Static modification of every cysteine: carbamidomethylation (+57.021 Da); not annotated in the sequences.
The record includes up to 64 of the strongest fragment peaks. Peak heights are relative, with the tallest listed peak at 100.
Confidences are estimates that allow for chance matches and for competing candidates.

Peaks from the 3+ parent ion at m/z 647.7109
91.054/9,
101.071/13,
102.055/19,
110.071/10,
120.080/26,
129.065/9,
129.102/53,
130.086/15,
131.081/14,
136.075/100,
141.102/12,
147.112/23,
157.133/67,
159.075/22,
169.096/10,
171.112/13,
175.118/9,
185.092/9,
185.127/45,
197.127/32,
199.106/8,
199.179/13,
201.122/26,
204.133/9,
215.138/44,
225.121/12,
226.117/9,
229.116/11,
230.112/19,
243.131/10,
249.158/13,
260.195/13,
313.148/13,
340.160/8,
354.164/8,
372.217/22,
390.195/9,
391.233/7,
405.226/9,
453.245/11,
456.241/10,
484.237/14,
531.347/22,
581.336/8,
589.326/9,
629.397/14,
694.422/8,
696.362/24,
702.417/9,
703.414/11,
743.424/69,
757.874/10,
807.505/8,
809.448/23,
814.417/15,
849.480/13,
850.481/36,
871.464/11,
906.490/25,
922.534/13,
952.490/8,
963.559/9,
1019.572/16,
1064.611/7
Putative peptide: DIKPQNLLLYPDTGLLK
Posterior probability: 90%
PTMs: none
Theoretical neutral mass: 1940.0983 Da
Error: +6.5 ppm
Explained intensity: 43%
Bond coverage: 9 of 16
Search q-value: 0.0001
Annotation:
147.112 y1
260.195 y2
531.347 y5
743.424 y7
372.217 y7(2+)
906.490 y8
1019.572 y9
229.116 b2
696.362 b6
809.448 b7
405.226 b7(2+)
922.534 b8
129.102 y1-18
130.086 y1-17
201.122 a2
340.160 int PQN
453.245 int PQNL
484.237 int PDTGL
101.071 Imm-Q
136.075 Imm-Y

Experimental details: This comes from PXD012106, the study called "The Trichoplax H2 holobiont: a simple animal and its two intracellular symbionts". The sample was sourced from Trichoplax sp. H2. Sample details: material: whole animals. The digest was prepared with trypsin. Run on Q Exactive, fragmented with HCD.